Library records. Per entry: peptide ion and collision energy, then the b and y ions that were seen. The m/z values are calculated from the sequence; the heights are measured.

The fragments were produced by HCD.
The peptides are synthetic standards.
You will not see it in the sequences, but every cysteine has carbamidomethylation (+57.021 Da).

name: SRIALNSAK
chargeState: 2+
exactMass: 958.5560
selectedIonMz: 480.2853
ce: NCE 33
Mz: [147.113, 218.150, 244.140, 271.176, 305.182, 328.198, 357.224, 371.714, 407.233, 419.225, 428.262, 436.769, 532.309, 541.346, 603.346, 655.389, 716.430, 742.421, 813.458]
relInt: [100, 37, 12, 2, 22, 11, 6, 18, 1, 12, 29, 2, 8, 53, 16, 82, 20, 77, 63]
assignment: ["y1", "y2", "b2", "b5^2+", "y3", "b6^2+", "b3", "b7^2+", "b8^2+", "y4", "b4", "y8^2+", "y5", "b5", "y6", "b6", "y7", "b7", "b8"]

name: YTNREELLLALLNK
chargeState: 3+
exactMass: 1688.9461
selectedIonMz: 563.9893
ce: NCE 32
Mz: [147.113, 244.166, 261.156, 265.118, 279.684, 332.656, 336.226, 374.240, 392.768, 397.177, 453.719, 487.324, 510.261, 535.262, 558.361, 566.803, 602.322, 656.403, 664.305, 671.445, 713.425, 763.949, 784.529, 793.348, 897.613, 906.432, 1019.516, 1132.600, 1203.637]
relInt: [9, 1, 49, 7, 1, 2, 5, 36, 1, 14, 11, 43, 8, 5, 93, 2, 2, 2, 6, 83, 18, 21, 24, 67, 3, 100, 64, 4, 4]
assignment: ["y1", "y4^2+", "y2", "b2", "y5^2+", "b5^2+", "y6^2+", "y3", "y7^2+", "b6^2+", "b7^2+", "y4", "b8^2+", "b4", "y5", "b9^2+", "b10^2+", "y11^2+", "b5", "y6", "y12^2+", "y13^2+", "y7", "b6", "y8", "b7", "b8", "b9", "b10"]

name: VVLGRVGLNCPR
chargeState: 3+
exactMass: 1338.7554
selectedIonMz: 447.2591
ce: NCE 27
Mz: [199.144, 514.775, 571.317, 620.851]
relInt: [7, 11, 100, 19]
assignment: ["b2", "y9^2+", "y10^2+", "y11^2+"]

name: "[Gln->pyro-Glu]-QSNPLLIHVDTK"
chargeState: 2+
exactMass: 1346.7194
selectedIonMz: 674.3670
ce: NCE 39
Mz: [147.113, 199.071, 248.160, 313.114, 363.187, 410.167, 462.256, 518.313, 523.251, 599.315, 636.335, 712.399, 825.483, 886.478, 938.567, 1035.620, 1100.573]
relInt: [29, 6, 92, 100, 40, 83, 42, 7, 45, 82, 12, 49, 43, 3, 16, 11, 3]
assignment: ["y1", "b2", "y2", "b3", "y3", "b4", "y4", "y9^2+", "b5", "y5", "b6", "y6", "y7", "b8", "y8", "y9", "b10"]

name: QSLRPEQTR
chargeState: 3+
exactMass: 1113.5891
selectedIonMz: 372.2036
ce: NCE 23
Mz: [175.119, 216.098, 276.167, 315.664, 393.714, 404.225, 450.257, 470.746, 493.773, 533.268, 630.321, 711.378]
relInt: [5, 2, 16, 59, 100, 32, 81, 2, 79, 12, 70, 3]
assignment: ["y1", "b2", "y2", "y5^2+", "y6^2+", "y3", "y7^2+", "b8^2+", "y8^2+", "y4", "y5", "b6"]

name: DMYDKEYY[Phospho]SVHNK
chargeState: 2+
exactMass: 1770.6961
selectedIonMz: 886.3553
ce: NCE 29
Mz: [147.113, 247.075, 261.156, 398.215, 410.138, 497.283, 525.165, 560.229, 584.315, 624.276, 653.260, 681.790, 756.281, 763.322, 782.303, 813.303, 827.345, 828.842, 945.366, 990.408, 1119.451, 1188.396, 1247.546, 1275.427, 1362.573, 1374.496, 1511.555, 1525.636]
relInt: [3, 51, 80, 84, 17, 16, 30, 6, 37, 75, 15, 55, 50, 100, 60, 69, 50, 88, 25, 100, 61, 23, 41, 8, 38, 29, 29, 11]
assignment: ["y1", "b2", "y2", "y3", "b3", "y4", "b4", "y8^2+", "y5", "y9^2+", "b5", "y10^2+", "b11^2+", "y11^2+", "b6", "b12^2+", "y6", "y12^2+", "b7", "y7", "y8", "b8", "y9", "b9", "y10", "b10", "b11", "y11"]

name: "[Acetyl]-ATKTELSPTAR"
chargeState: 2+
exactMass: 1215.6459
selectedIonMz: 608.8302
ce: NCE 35
Mz: [175.119, 215.103, 246.156, 343.198, 347.204, 444.257, 501.783, 531.289, 552.306, 573.288, 644.373, 773.404, 874.463, 1002.558]
relInt: [12, 3, 2, 2, 1, 23, 8, 29, 3, 3, 36, 45, 100, 9]
assignment: ["y1", "b2", "y2", "b3", "y3", "y4", "y9^2+", "y5", "y10^2+", "b5", "y6", "b7", "y8", "y9"]

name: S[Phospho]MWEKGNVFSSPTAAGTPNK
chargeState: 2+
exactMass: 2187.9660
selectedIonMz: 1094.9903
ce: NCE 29
Mz: [147.113, 261.156, 358.208, 459.256, 485.125, 587.315, 614.168, 658.352, 759.400, 788.410, 852.931, 856.452, 943.484, 945.971, 1011.491, 1012.396, 1030.516, 1177.585, 1276.653, 1390.696, 1447.718]
relInt: [4, 8, 100, 11, 10, 20, 8, 14, 5, 48, 34, 41, 28, 17, 13, 7, 35, 57, 14, 11, 43]
assignment: ["y1", "y2", "y3", "y4", "b3", "y6", "b4", "y7", "y8", "y16^2+", "y17^2+", "y9", "y10", "y18^2+", "y19^2+", "b8", "y11", "y12", "y13", "y14", "y15"]

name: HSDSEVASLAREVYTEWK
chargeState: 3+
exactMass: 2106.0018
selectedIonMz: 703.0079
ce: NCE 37
Mz: [147.113, 225.098, 333.192, 340.125, 427.157, 556.200, 563.282, 641.805, 655.268, 691.339, 726.346, 726.878, 772.871, 823.394, 887.916, 941.963, 985.479, 1452.748]
relInt: [80, 83, 100, 22, 6, 25, 10, 29, 17, 44, 10, 5, 17, 24, 20, 6, 32, 16]
assignment: ["y1", "b2", "y2", "b3", "b4", "b5", "y4", "b12^2+", "b6", "b13^2+", "y5", "y12^2+", "b14^2+", "b15^2+", "b16^2+", "y16^2+", "y17^2+", "y12"]

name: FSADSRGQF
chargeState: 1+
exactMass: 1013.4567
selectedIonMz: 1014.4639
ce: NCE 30
Mz: [235.108, 421.172, 507.267, 594.299, 664.305, 709.326, 721.326, 849.385, 867.396]
relInt: [2, 4, 2, 100, 14, 3, 4, 7, 29]
assignment: ["b2", "b4", "y4", "y5", "b6", "y6", "b7", "b8", "y8"]

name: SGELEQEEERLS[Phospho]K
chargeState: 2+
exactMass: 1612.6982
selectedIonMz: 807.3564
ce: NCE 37
Mz: [145.061, 147.113, 274.103, 387.187, 516.230, 1187.517]
relInt: [34, 5, 100, 12, 5, 7]
assignment: ["b2", "y1", "b3", "b4", "b5", "b10"]

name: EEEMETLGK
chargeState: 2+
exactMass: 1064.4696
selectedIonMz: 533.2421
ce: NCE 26
Mz: [147.113, 204.134, 259.092, 274.158, 317.218, 339.678, 388.135, 404.199, 418.266, 547.309, 678.349, 807.392, 936.434]
relInt: [9, 89, 21, 1, 37, 8, 5, 6, 92, 100, 85, 82, 7]
assignment: ["y1", "y2", "b2", "y5^2+", "y3", "y6^2+", "b3", "y7^2+", "y4", "y5", "y6", "y7", "y8"]